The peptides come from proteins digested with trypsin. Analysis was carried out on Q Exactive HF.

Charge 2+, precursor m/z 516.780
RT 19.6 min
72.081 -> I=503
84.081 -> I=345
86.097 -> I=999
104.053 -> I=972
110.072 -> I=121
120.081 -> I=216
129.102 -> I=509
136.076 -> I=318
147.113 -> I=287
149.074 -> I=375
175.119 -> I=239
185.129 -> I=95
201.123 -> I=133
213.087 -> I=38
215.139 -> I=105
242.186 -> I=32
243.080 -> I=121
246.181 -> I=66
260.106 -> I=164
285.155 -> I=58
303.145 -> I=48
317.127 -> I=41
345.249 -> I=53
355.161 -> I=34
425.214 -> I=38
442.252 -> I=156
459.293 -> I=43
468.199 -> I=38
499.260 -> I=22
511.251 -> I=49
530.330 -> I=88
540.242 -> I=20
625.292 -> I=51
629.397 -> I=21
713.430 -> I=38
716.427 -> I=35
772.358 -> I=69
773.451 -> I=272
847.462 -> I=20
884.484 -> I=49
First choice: MQGSVANVVK - confident, 99%
Modifications: none
Elemental formula: C43H77N13O14S
Calculated monoisotopic mass: 1031.5434 Da
Intensity explained: 55%
Bonds covered: 8 of 9
Neutral mass: 1031.545 Da
Order not fixed by the main ion series: M1-Q2
Fragment annotation:
72.081 -> I=503 (Imm-V)
84.081 -> I=345 (Imm-K-NH3)
86.097 -> I=999 (unassigned)
104.053 -> I=972 (Imm-M)
110.072 -> I=121 (unassigned)
120.081 -> I=216 (unassigned)
129.102 -> I=509 (y1-H2O)
136.076 -> I=318 (unassigned)
147.113 -> I=287 (y1)
149.074 -> I=375 (unassigned)
175.119 -> I=239 (unassigned)
185.129 -> I=95 (unassigned)
201.123 -> I=133 (unassigned)
213.087 -> I=38 (unassigned)
215.139 -> I=105 (unassigned)
242.186 -> I=32 (unassigned)
243.080 -> I=121 (b2-NH3)
246.181 -> I=66 (y2)
260.106 -> I=164 (b2)
285.155 -> I=58 (int VAN)
303.145 -> I=48 (unassigned)
317.127 -> I=41 (b3)
345.249 -> I=53 (y3)
355.161 -> I=34 (unassigned)
425.214 -> I=38 (unassigned)
442.252 -> I=156 (y9-H2O++)
459.293 -> I=43 (y4)
468.199 -> I=38 (unassigned)
499.260 -> I=22 (unassigned)
511.251 -> I=49 (unassigned)
530.330 -> I=88 (y5)
540.242 -> I=20 (unassigned)
625.292 -> I=51 (unassigned)
629.397 -> I=21 (y6)
713.430 -> I=38 (unassigned)
716.427 -> I=35 (y7)
772.358 -> I=69 (unassigned)
773.451 -> I=272 (y8)
847.462 -> I=20 (unassigned)
884.484 -> I=49 (y9-NH3)